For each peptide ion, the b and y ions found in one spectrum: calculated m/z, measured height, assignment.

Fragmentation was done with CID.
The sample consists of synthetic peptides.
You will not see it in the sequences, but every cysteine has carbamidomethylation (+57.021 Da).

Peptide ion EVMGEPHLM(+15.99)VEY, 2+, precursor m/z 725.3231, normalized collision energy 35
634.786 | 100 b11++,
904.423 | 90 y7+,
611.268 | 66 y10++,
1090.487 | 33 y9+,
520.731 | 27 b9++,
546.223 | 27 b5+,
1139.522 | 27 b10+,
1221.528 | 25 y10+,
1040.454 | 18 b9+,
229.118 | 12 b2+,
311.124 | 9 y2+,
1268.565 | 8 b11+,
1033.466 | 8 y8+,
410.192 | 7 y3+,
660.802 | 5 y11++,
780.334 | 5 b7+,
570.265 | 5 b10++,
360.159 | 5 b3+,
670.312 | 4 y5+,
893.419 | 4 b8+,
557.228 | 3 y4+,
807.371 | 2 y6+,
447.213 | 2 b8++,
643.276 | 1 b6+,
417.180 | 1 b4+,
390.671 | 1 b7++,
1320.596 | 1 y11+,
404.189 | 1 y6++,
517.237 | 1 y8++

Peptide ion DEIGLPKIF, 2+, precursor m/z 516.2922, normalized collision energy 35
504.318 | 100 y4+,
674.424 | 97 y6+,
245.077 | 51 b2+,
787.508 | 34 y7+,
866.498 | 32 b8+,
528.266 | 32 b5+,
358.161 | 30 b3+,
394.257 | 22 y7++,
415.182 | 15 b4+,
617.402 | 11 y5+,
166.086 | 10 y1+,
753.414 | 6 b7+,
433.753 | 4 b8++,
279.170 | 4 y2+,
407.265 | 2 y3+,
625.319 | 1 b6+,
458.779 | 1 y8++,
377.211 | 1 b7++,
309.205 | 1 y5++,
916.550 | 1 y8+

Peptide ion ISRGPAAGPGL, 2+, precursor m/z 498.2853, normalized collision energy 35
653.373 | 100 b7+,
710.394 | 99 b8+,
286.176 | 80 y3+,
343.198 | 74 y4+,
432.738 | 63 b10++,
582.325 | 60 y7+,
582.336 | 60 b6+,
414.235 | 44 y5+,
414.246 | 44 b4+,
404.227 | 14 b9++,
639.346 | 11 y8+,
441.743 | 10 y10++,
357.224 | 10 b3+,
882.479 | 8 y10+,
864.469 | 8 b10+,
795.447 | 8 y9+,
201.123 | 3 b2+,
189.123 | 2 y2+,
511.299 | 2 b5+,
355.701 | 2 b8++,
485.272 | 2 y6+,
398.227 | 1 y9++,
256.153 | 1 b5++,
291.672 | 1 b6++,
327.190 | 1 b7++,
807.447 | 1 b9+

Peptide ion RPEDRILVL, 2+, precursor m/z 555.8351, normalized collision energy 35
490.288 | 100 b8++,
498.231 | 60 b4+,
613.440 | 58 y5+,
440.754 | 38 b7++,
954.562 | 36 y8+,
728.466 | 27 y6+,
327.670 | 21 b5++,
383.204 | 20 b3+,
254.161 | 15 b2+,
857.509 | 12 y7+,
384.212 | 12 b6++,
477.785 | 8 y8++,
231.170 | 7 y2+,
344.254 | 6 y3+,
654.332 | 5 b5+,
979.568 | 2 b8+,
457.338 | 2 y4+,
767.416 | 2 b6+,
880.500 | 2 b7+,
307.223 | 1 y5++,
429.258 | 1 y7++,
249.619 | 1 b4++

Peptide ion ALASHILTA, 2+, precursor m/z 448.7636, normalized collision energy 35
706.425 | 100 b7+,
404.240 | 73 b8++,
712.399 | 58 y7+,
191.103 | 47 y2+,
185.128 | 19 b2+,
807.472 | 16 b8+,
593.341 | 8 b6+,
641.362 | 7 y6+,
413.245 | 6 y8++,
417.271 | 4 y4+,
356.703 | 4 y7++,
256.166 | 4 b3+,
353.716 | 3 b7++,
304.187 | 3 y3+,
480.257 | 3 b5+,
554.330 | 1 y5+,
825.483 | 1 y8+,
343.198 | 1 b4+,
297.174 | 1 b6++,
321.184 | 1 y6++

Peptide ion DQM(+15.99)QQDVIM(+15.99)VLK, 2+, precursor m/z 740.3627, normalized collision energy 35
618.820 | 100 y10++,
619.385 | 100 y5+,
506.301 | 43 y4+,
833.480 | 34 y7+,
1089.597 | 24 y9+,
1333.613 | 24 b11+,
961.539 | 24 y8+,
974.425 | 20 b8+,
1220.529 | 17 b10+,
861.341 | 15 b7+,
647.245 | 13 b5+,
718.453 | 12 y6+,
1121.460 | 11 b9+,
1236.633 | 10 y10+,
359.265 | 9 y3+,
519.187 | 9 b4+,
682.849 | 9 y11++,
260.197 | 9 y2+,
391.128 | 7 b3+,
762.272 | 5 b6+,
244.093 | 5 b2+,
545.302 | 1 y9++,
481.273 | 1 y8++,
417.244 | 1 y7++

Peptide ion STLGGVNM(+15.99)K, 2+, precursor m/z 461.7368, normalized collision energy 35
621.302 | 100 y6+,
367.697 | 81 y7++,
734.387 | 67 y7+,
408.191 | 34 y3+,
564.281 | 29 y5+,
189.087 | 16 b2+,
359.193 | 10 b4+,
515.282 | 8 b6+,
507.260 | 8 y4+,
776.361 | 7 b8+,
147.113 | 6 y1+,
418.221 | 5 y8++,
302.171 | 3 b3+,
294.148 | 3 y2+,
416.214 | 3 b5+,
311.155 | 2 y6++,
629.325 | 1 b7+,
282.644 | 1 y5++,
254.133 | 1 y4++,
835.434 | 1 y8+

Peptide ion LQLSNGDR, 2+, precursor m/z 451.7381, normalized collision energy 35
661.326 | 100 y6+,
242.150 | 41 b2+,
548.242 | 31 y5+,
355.234 | 13 b3+,
442.266 | 8 b4+,
395.196 | 6 y7++,
461.210 | 4 y4+,
347.167 | 4 y3+,
789.385 | 2 y7+,
175.119 | 1 y1+,
728.357 | 1 b7+,
556.309 | 1 b5+,
331.167 | 1 y6++,
290.146 | 1 y2+,
274.625 | 1 y5++,
613.330 | 1 b6+,
231.109 | 1 y4++

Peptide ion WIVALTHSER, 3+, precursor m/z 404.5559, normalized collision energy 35
456.749 | 100 y8++,
399.239 | 71 b3+,
513.291 | 21 y9++,
300.171 | 19 b2+,
407.214 | 5 y7++,
391.194 | 4 y3+,
371.696 | 4 y6++,
315.154 | 3 y5++,
528.253 | 3 y4+,
264.630 | 3 y4++,
629.300 | 3 y5+,
175.119 | 1 y1+,
742.384 | 1 y6+,
813.421 | 1 y7+,
519.274 | 1 b9++,
304.162 | 1 y2+,
470.276 | 1 b4+,
583.360 | 1 b5+,
196.100 | 1 y3++,
912.490 | 1 y8+

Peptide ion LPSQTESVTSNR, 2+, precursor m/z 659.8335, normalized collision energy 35
603.291 | 100 y11++,
893.432 | 31 y8+,
1108.523 | 14 y10+,
792.385 | 13 y7+,
477.242 | 11 y4+,
1021.491 | 5 y9+,
663.342 | 5 y6+,
426.235 | 5 b4+,
576.310 | 4 y5+,
376.194 | 3 y3+,
842.425 | 2 b8+,
527.282 | 2 b5+,
554.765 | 2 y10++,
298.176 | 1 b3+,
211.144 | 1 b2+,
289.162 | 1 y2+,
511.249 | 1 y9++,
1205.576 | 1 y11+,
943.473 | 1 b9+,
1144.548 | 1 b11+,
743.357 | 1 b7+,
447.220 | 1 y8++,
1030.505 | 1 b10+

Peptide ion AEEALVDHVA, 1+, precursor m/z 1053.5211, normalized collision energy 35
964.473 | 100 b9+,
865.405 | 49 b8+,
441.209 | 5 y4+,
613.319 | 4 b6+,
724.399 | 4 y7+,
853.441 | 3 y8+,
728.346 | 3 b7+,
540.278 | 2 y5+,
514.251 | 2 b5+,
326.182 | 2 y3+,
653.362 | 2 y6+,
330.130 | 1 b3+,
982.484 | 1 y9+,
401.167 | 1 b4+